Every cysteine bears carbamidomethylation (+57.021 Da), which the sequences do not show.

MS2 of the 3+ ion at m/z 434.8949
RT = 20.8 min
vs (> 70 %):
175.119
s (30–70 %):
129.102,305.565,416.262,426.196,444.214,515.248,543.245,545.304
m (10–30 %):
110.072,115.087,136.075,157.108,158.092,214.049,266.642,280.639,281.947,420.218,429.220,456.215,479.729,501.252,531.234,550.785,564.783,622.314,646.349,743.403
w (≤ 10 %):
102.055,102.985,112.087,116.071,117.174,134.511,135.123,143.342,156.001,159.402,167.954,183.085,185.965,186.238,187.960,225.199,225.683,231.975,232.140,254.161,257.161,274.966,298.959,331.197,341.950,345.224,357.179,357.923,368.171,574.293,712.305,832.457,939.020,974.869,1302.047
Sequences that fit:
1. RRCSPTEAAVR (confident, 99%)
PTMs: only the fixed ones; Monoisotopic mass: 1301.6623 Da; Precursor error: +0.5 ppm; Intensity explained: 49%; Backbone bonds with an ion: 8 of 10; Protein match: Hyaluronan and proteoglycan link protein 1 (Hapln1, Q9QUP5); Organism: Mus musculus; Residues whose order the peaks leave open: C3-S4
Peak assignments:
ion	m/z
imm. E	102.055
imm. R-17	112.087
b2^2	157.108
y1-17	158.092
y1	175.119
y2-17	257.161
b4^2	280.639
y3	345.224
y4	416.262
precursor-17^3	429.220
b7^2	444.214
b3-17	456.215
b8^2	479.729
b9^2	515.248
b4-17	543.245
y5	545.304
b10^2	564.783
y6	646.349
y7	743.403

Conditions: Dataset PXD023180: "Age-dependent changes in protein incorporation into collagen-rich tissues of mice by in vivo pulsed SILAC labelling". The sample was taken from Mus musculus. Experimental condition: treatment: pulsed SILAC heavy lysine diet. Proteins were digested with trypsin. Fragmentation used: HCD.